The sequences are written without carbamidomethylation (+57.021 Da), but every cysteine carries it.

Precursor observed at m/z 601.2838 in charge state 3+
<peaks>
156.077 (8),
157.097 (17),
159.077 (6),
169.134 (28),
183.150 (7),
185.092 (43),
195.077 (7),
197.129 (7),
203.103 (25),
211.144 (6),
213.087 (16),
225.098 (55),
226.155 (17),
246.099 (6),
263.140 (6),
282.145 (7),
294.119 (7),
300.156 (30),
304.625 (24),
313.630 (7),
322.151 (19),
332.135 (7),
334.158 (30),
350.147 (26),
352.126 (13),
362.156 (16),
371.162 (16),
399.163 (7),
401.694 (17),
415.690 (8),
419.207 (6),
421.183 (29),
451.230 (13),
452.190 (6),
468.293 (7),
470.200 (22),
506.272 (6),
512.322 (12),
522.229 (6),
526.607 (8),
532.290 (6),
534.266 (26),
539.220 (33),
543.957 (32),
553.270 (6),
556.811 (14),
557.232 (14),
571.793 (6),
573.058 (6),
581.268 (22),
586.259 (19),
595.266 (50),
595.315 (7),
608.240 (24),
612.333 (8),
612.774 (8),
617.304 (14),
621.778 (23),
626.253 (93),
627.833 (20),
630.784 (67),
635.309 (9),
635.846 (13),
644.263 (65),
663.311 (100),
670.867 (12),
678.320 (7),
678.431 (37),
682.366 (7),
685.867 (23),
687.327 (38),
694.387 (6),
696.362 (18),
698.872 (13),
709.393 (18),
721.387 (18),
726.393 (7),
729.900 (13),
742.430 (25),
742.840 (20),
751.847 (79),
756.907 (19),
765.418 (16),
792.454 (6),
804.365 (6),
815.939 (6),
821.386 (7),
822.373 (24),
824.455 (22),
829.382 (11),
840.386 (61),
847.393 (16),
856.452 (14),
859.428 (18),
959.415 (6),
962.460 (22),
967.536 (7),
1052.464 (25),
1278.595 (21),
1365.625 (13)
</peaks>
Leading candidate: HSSSASSPVPDHALEPSP, 99%
Mods: none
Elemental formula: C76H116N22O29
Theoretical neutral mass: 1800.8279 Da
Error: +1.0 ppm
Intensity explained: 60%
Backbone bonds with an ion: 13 of 17
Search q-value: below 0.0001
Protein match: SEC24 homolog B, COPII coat complex component (Sec24b, Q80ZX0)
Residues: 404-421
Taxon: Mus musculus
Order not shown by the fragments: H1-S2, P10-D11, S17-P18
Assignments:
159.08  internal-SA
169.13  internal-PV-CO
185.09  y2-H2O
197.13  internal-PV
203.10  y2
213.09  internal-PD
225.10  b2
282.15  y3-H2O
294.12  b3-H2O
300.16  y3
313.63  b7-H2O++
350.15  internal-PDH
362.16  b8-H2O++
371.16  b8++
399.16  b4
421.18  internal-PDHA
451.23  internal-HALE
452.19  b5-H2O
470.20  b5
534.27  internal-PDHAL
539.22  b6-H2O
557.23  b6
586.26  b12-H2O++
595.27  b12++
595.32  y6-H2O
617.30  internal-PVPDHA
621.78  b13-H2O++
626.25  b7-H2O
630.78  b13++
644.26  b7
663.31  internal-PDHALE
678.32  b14-H2O++
687.33  b14++
742.84  b15-H2O++
751.85  b15++
822.37  b9-H2O
840.39  b9
847.39  y8-H2O
962.46  y9
1052.46  b11

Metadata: Enzyme: none (no digestion step). The instrument in this experiment was Q Exactive.